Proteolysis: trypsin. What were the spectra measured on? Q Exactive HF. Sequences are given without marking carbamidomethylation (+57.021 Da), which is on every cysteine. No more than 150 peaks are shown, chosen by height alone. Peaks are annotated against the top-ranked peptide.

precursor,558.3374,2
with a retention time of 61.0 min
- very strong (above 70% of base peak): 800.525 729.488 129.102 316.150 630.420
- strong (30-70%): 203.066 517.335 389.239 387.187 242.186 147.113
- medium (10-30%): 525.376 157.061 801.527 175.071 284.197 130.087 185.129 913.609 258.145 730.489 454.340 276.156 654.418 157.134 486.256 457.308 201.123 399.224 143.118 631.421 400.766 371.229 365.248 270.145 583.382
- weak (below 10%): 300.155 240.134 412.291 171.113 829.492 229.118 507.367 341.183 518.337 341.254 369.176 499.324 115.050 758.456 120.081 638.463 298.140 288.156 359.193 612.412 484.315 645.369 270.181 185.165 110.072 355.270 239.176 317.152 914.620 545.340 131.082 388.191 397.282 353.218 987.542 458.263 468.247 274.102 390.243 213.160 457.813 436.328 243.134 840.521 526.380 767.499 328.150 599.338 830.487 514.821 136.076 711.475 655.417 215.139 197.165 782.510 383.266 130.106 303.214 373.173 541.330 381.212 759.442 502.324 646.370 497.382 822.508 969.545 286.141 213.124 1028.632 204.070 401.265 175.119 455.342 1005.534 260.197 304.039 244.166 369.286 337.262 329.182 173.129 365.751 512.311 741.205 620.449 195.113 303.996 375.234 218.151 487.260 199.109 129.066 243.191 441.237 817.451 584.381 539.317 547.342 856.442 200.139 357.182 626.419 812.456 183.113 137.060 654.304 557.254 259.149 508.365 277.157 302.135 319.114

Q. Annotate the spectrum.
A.
y1-H2O	129.102
y1-NH3	130.087
y1-H2O 13C	130.106
int(AV-CO)	143.118
y1	147.113
int(LA-CO)	157.134
int(AV)	171.113
a2	175.071
int(LA)	185.129
int(VI-CO)	185.165
int(DL-CO)	201.123
b2	203.066
b2 13C	204.070
int(VI)	213.160
int(IE-CO)	215.139
int(DL)	229.118
int(IK)	242.186
int(IE)	243.134
int(IK) 13C	243.191
y2-H2O	258.145
y2-H2O 13C	259.149
y2	276.156
y2 13C	277.157
int(LAV)	284.197
a3	288.156
b3-H2O	298.140
int(DLA)	300.155
b3	316.150
b3 13C	317.152
int(VIK)	341.254
int(IKI)	355.270
a4	359.193
y6²⁺	365.248
y6²⁺ 13C	365.751
b4-H2O	369.176
y3-H2O	371.229
b4	387.187
b4 13C	388.191
y3	389.239
y3 13C	390.243
int(LAVI)	397.282
int(DLAV)	399.224
y7²⁺	400.766
y7²⁺ 13C	401.265
int(AVIK)	412.291
int(VIKI)	454.340
int(VIKI) 13C	455.342
y8²⁺	457.308
y8²⁺ 13C	457.813
a5	458.263
b5-H2O	468.247
int(IKIE)	484.315
b5	486.256
b5 13C	487.260
y4-H2O	499.324
y9²⁺	514.821
y4	517.335
y4 13C	518.337
b6	599.338
y5-H2O	612.412
y5	630.420
y5 13C	631.421
y6-H2O	711.475
y6	729.488
y6 13C	730.489
y7-H2O	782.510
y7	800.525
y7 13C	801.527
b8-H2O	822.508
b8	840.521
y8	913.609
y8 13C	914.620
y9	1028.632

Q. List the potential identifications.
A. SDLAVIKIEK (confidence 0.99)